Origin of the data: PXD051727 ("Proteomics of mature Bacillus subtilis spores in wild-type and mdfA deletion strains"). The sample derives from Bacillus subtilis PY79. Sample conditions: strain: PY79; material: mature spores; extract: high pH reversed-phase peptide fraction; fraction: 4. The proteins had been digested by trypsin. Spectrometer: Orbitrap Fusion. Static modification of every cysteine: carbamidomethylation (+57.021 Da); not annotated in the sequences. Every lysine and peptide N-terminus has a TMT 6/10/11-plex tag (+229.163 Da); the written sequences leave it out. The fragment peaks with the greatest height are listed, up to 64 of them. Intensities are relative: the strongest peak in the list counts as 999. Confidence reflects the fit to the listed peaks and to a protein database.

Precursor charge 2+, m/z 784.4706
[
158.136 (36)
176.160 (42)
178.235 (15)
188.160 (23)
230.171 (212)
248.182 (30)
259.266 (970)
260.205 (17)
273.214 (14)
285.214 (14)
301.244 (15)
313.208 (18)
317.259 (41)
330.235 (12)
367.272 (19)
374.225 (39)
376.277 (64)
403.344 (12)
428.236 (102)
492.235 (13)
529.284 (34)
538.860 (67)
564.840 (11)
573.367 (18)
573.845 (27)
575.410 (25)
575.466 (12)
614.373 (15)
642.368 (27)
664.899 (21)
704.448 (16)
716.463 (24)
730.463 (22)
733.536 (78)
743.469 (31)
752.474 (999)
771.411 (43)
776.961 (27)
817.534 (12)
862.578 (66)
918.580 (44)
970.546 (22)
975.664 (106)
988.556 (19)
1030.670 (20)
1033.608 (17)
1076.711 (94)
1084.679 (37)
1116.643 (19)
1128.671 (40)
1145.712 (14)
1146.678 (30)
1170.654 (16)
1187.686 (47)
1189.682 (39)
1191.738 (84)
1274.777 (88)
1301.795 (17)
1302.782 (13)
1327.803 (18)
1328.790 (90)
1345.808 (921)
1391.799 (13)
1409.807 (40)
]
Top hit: M[Oxidation]DTIEKK (prob. 90%)
Molecular formula: C60[13C]12H125N12[15N]3O20S | Calculated monoisotopic mass: 1566.9260 Da | Matched intensity: 40% | From protein: Transketolase (tkt, P45694) | Protein positions: 1-7 | Taxon: Bacillus subtilis | Neutral mass: 1566.927 Da | Order not fixed by the main ion series: none
Fragment assignments: precursor-CH4SO++ (752.474), whole tag (230.171), y4+ (975.664), b2-CH4SO+ (428.236), y5+ (1076.711), y6+ (1191.738), y2+ (733.536), y5++ (538.860), y3+ (862.578), y1+ (376.277), b5-CH4SO+ (771.411), b6-CH4SO+ (1128.671), b3-CH4SO+ (529.284), b4-CH4SO+ (642.368), b2+ (492.235)